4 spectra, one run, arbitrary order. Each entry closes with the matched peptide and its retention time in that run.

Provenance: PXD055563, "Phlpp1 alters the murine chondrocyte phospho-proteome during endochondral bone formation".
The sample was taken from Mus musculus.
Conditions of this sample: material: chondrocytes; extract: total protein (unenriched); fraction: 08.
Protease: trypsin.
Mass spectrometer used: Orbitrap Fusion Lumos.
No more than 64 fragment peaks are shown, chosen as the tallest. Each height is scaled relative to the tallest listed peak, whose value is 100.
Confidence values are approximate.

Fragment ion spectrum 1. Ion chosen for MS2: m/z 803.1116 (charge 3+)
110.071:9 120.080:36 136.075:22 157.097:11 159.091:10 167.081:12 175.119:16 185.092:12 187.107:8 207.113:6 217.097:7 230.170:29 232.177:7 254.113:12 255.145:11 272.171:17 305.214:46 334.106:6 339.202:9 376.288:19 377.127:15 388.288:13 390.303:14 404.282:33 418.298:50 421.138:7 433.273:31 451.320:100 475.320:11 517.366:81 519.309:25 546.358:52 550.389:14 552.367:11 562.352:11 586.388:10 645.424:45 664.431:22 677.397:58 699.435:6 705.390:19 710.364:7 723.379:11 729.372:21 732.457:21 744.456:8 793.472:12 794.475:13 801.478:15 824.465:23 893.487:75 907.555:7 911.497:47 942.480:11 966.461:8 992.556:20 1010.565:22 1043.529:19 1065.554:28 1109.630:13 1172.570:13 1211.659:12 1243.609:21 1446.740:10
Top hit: (+304.21)-LVC(+57.02)FSVVSPSSFENVK(+304.21)
Match confidence: 0.99
Competing matches: none
Peak identities: y_1 451.320, y_2 550.389, y_3 664.431, y_4 793.472, y_8 1211.659, b_1 418.298, b_2 517.366, b_3 677.397, b_4 824.465, b_5 911.497, b_6 1010.565, b_7 1109.630, b_5-H2O 893.487, b_6-H2O 992.556, a_1 390.303, internal SP-CO 157.097, internal SP-H2O 167.081, internal SP 185.092, internal SV 187.107, F immonium 120.080, cleaved tag 305.214
RT (min): 111.9

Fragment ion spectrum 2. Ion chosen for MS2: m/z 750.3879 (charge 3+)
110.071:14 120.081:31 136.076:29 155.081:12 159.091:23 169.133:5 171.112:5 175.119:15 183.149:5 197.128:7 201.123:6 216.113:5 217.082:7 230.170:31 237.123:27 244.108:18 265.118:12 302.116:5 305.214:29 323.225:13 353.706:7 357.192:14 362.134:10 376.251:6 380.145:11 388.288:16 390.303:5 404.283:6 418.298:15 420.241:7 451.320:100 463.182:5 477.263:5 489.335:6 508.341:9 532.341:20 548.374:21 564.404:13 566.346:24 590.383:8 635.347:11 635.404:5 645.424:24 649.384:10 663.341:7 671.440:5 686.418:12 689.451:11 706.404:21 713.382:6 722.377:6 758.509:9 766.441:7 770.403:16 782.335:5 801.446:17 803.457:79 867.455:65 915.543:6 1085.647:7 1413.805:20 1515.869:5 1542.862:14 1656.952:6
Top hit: TYDTYVGIGWLIPGM(+15.99)DK(+304.21)
Match confidence: 0.99
Competing matches: none
Peak identities: y_1 451.320, y_2 566.346, y_3 713.382, y_3++ 357.192, y_4 770.403, y_5 867.455, y_12++ 803.457, b_2 265.118, b_3 380.145, y_3-CH4SO 649.384, y_4-CH4SO 706.404, b_3-H2O 362.134, b_4-H2O 463.182, b_7-H2O 782.335, a_2 237.123, internal PG 155.081, internal GI 171.112, internal GW-CO 216.113, internal DT 217.082, internal GW 244.108, internal PGM(+15.99) 302.116, Y immonium 136.076, W immonium 159.091, cleaved tag 305.214
RT (min): 115.1

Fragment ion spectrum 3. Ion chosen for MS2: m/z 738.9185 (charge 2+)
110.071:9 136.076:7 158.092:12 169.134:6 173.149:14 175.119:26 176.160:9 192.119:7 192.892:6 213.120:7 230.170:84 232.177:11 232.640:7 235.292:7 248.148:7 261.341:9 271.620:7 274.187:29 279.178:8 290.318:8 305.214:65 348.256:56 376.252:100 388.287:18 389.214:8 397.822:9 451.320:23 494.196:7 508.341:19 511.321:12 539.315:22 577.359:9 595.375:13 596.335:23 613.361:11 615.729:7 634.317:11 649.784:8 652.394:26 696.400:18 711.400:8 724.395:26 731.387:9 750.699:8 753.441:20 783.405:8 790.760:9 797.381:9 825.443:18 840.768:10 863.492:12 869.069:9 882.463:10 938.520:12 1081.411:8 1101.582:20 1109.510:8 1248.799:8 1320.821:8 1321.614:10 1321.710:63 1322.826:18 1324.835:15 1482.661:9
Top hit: (+304.21)-AYGQTGSGK(+304.21)
Match confidence: 0.99
Competing matches: none
Peak identities: y_1 451.320, y_2 508.341, y_3 595.375, y_4 652.394, y_5 753.441, y_7 938.520, y_8 1101.582, b_1 376.252, b_2 539.315, b_3 596.335, b_4 724.395, b_5 825.443, b_6 882.463, y_3-H2O 577.359, y_6-H2O 863.492, a_1 348.256, a_2 511.321, a_4 696.400, Y immonium 136.076, cleaved tag 305.214
RT (min): 39.6

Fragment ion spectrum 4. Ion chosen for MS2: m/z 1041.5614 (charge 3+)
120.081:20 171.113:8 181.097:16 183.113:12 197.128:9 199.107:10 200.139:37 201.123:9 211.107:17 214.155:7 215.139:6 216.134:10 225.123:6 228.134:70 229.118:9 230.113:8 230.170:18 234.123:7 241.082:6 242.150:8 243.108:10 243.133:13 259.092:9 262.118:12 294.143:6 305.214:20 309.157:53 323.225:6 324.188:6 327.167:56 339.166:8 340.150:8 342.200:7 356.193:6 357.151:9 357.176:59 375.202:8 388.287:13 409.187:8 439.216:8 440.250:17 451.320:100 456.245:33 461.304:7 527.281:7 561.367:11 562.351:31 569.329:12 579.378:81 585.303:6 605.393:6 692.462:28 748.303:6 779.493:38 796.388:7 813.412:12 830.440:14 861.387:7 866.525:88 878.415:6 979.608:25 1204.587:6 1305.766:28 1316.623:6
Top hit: NLEVLNFFNNQIEELPTQISSLQK(+304.21)
Match confidence: 0.99
Competing matches: none
Peak identities: y_1 451.320, y_2 579.378, y_3 692.462, y_4 779.493, y_5 866.525, y_6 979.608, y_9 1305.766, b_2 228.134, b_3 357.176, b_4 456.245, b_5 569.329, b_7 830.440, y_2-H2O 561.367, y_2-NH3 562.351, b_2-NH3 211.107, b_3-H2O 339.166, b_3-NH3 340.150, b_4-NH3 439.216, b_7-NH3 813.412, b_11-NH3 1316.623, a_2 200.139, internal PT-CO 171.113, internal PT-H2O 181.097, internal IS-H2O 183.113, internal PT 199.107, internal IS 201.123, internal QI-CO 214.155, internal LE-CO 215.139, internal LE-H2O 225.123, internal EV 229.118, internal TQ 230.113, internal NF-CO 234.123, internal EE-H2O 241.082, internal QI 242.150, internal NQ 243.108, internal LE 243.133, internal EE 259.092, internal NF 262.118, internal PTQ-H2O 309.157, internal PTQ 327.167, internal LEV 342.200, internal NQI 356.193, internal NNQ 357.151, internal LNF 375.202, internal NFF 409.187, internal LPTQ 440.250, internal PTQIS 527.281, F immonium 120.081, cleaved tag 305.214
RT (min): 127.0